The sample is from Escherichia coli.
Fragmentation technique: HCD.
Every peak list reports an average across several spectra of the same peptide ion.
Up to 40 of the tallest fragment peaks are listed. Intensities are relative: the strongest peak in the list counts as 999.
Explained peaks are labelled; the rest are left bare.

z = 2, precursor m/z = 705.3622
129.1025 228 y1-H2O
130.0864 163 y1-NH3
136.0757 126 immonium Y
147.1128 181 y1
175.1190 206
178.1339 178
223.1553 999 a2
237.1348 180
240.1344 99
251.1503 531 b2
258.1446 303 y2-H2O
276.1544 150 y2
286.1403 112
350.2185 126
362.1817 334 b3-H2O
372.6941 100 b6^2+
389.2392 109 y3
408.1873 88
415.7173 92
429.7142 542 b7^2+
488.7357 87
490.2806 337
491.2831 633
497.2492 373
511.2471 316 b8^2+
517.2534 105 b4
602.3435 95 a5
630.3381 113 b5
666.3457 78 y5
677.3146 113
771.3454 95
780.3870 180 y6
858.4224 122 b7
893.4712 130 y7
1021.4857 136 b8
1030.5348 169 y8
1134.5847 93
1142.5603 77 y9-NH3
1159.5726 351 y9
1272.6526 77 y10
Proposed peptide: HIEHINNYLEK, 0.99
Mods: none
Intensity explained: 67%
Bond coverage: 10 of 10
Order not fixed by the main ion series: none